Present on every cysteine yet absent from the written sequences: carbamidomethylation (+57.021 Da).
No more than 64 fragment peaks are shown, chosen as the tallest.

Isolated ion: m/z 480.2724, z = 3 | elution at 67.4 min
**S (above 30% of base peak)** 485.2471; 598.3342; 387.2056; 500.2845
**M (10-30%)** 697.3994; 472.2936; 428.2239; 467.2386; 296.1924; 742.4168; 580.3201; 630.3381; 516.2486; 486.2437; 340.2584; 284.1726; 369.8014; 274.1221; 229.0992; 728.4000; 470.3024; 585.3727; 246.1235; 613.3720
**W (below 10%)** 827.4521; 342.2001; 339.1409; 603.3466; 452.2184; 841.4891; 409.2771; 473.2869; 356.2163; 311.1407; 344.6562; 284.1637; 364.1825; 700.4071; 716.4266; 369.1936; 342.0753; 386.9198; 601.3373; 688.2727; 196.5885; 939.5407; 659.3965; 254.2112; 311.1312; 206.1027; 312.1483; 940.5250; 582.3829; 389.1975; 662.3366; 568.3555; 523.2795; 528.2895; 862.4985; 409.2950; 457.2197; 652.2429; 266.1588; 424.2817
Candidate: CLLLLEVLGGSHK 0.99
Elemental formula: C64H111N17O18S | Error: -4.2 ppm | Intensity explained: 63% | Backbone bonds with an ion: 9 of 12 | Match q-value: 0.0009 | Protein: Stalled ribosome sensor GCN1 (GCN1, Q92616) | Protein positions: 147-159 | Organism: Homo sapiens | Precursor neutral mass: 1437.795 Da | Order taken from the database: C1-L2, G10-S11, H12-K13
Assignments:
- 206.1027: y4-NH3++
- 246.1235: a2+
- 266.1588: y2-H2O+
- 274.1221: b2+
- 284.1726: y2+
- 339.1409: internal GGSH
- 340.2584: internal LLL
- 342.2001: internal LEV
- 356.2163: internal LLE
- 369.1936: b3-H2O+
- 387.2056: b3+
- 428.2239: y4+
- 467.2386: y5-H2O+
- 472.2936: a4+
- 485.2471: y5+
- 500.2845: b4+
- 580.3201: y6-H2O+
- 598.3342: y6+
- 613.3720: b5+
- 697.3994: y7+
- 742.4168: b6+
- 841.4891: b7+
- 939.5407: y9+

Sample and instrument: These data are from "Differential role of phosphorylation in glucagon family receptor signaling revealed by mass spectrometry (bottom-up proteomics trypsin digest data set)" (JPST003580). Species: Homo sapiens. The sample: strain: FreeStyle 293-F; material: cells; treatment: biotinylated GCGR agonist; dose: 1 µM; time: 10 min. The peptides come from proteins digested with trypsin.